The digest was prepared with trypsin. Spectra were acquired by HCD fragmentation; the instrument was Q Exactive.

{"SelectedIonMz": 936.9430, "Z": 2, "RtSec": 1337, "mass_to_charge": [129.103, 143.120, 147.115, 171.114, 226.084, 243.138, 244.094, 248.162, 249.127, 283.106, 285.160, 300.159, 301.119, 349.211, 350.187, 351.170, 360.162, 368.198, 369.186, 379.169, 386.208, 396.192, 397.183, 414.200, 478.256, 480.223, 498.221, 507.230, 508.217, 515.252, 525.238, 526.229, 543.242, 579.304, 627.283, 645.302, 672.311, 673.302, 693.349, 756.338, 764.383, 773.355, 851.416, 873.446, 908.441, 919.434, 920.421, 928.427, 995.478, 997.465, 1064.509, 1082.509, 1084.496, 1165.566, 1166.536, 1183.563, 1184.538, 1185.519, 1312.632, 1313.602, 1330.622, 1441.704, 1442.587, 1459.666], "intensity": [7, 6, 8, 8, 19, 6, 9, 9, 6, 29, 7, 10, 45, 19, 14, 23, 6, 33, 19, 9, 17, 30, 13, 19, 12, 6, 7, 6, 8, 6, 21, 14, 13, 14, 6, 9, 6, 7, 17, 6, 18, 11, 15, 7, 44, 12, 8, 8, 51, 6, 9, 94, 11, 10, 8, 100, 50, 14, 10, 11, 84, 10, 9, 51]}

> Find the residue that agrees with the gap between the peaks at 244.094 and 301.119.
That is a gap of 57.025, so it matches glycine (G) (residue mass 57.021).

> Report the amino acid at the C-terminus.
K, lysine.

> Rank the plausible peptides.
ENGLEFTSSGSANTETTK (0.99)

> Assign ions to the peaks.
y12 at 1183.563; y11 at 1082.509; y13 at 1330.622; y10 at 995.478; y14 at 1459.666; b3 at 301.119; y9 at 908.441; b4-18 at 396.192; b3-18 at 283.106; b5-18 at 525.238; y3 at 349.211; b2-18 at 226.084; b4 at 414.200; y7 at 764.383; y6 at 693.349; a4 at 386.208; y8 at 851.416; y5 at 579.304; b5 at 543.242; y4 at 478.256; b7-18 at 773.355; y13-17 at 1313.602; int GLE at 300.159; y13-18 at 1312.632; y11-18 at 1064.509; y2 at 248.162; b2 at 244.094; parent-17(2+) at 928.427; int GL at 171.114; y1 at 147.115; y12-17 at 1166.536; int NGL at 285.160; y1-18 at 129.103; int GL-28 at 143.120; int LE at 243.138; int FT at 249.127; b6-18 at 672.311; a5 at 515.252

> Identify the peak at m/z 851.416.
The identity of the m/z 851.416 peak is y8: the last 8 residues (SANTETTK), charge 1+.

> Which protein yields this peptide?
Non-selective voltage-gated ion channel VDAC1 (VDAC1, P21796), residues 36 to 53.

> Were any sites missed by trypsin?
The peptide contains none.

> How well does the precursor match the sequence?
The expected m/z is 936.9265, making the error +17.6 ppm.